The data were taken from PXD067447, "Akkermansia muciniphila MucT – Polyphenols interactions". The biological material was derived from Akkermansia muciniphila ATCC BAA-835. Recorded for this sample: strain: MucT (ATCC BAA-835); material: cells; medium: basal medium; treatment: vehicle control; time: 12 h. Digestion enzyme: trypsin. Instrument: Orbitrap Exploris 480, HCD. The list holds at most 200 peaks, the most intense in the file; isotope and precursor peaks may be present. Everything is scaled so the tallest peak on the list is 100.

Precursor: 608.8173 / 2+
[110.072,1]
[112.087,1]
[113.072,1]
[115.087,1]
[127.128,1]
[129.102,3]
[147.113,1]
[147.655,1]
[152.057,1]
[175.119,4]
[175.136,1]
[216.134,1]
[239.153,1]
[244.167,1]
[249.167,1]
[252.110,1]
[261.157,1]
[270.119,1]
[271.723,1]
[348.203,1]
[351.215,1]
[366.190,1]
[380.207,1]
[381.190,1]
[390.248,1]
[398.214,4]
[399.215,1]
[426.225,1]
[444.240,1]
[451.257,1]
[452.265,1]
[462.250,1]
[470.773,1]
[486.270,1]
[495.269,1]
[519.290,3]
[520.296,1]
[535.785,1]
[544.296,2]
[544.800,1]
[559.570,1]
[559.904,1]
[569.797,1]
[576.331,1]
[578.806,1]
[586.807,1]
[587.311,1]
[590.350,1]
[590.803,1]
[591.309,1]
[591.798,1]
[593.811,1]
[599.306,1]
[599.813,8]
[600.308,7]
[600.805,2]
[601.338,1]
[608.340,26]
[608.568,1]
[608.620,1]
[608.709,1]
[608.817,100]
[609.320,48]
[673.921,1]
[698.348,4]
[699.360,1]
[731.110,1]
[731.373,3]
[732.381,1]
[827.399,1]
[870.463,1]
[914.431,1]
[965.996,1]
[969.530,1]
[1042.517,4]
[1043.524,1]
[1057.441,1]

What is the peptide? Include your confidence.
{"ETVRPDESKR": "very strong"}

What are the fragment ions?
175.119	y1
390.248	y3
519.290	y4
731.373	y6
366.190	y6++
444.240	y7++
544.296	y9++
486.270	b4
698.348	b6
827.399	b7
914.431	b8
1042.517	b9
870.463	y7-NH3
969.530	y8-NH3
535.785	y9-NH3++
599.813	p-H2O++
608.817	p++
216.134	int(SK)
112.087	immonium R-NH3
520.296	y4 M+1
544.800	y9++ M+1
609.320	p++ M+1
732.381	y6 M+1
1043.524	b9 M+1

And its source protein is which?
PpiC-type peptidyl-prolyl cis-trans isomerase (Amuc_0289, B2UMS5), residues 56 to 65.

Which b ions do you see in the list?
b4, b6, b7, b8 and b9.

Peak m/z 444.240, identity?
At m/z 444.240: y7++, corresponding to the last 7 residues (RPDESKR), charge 2+.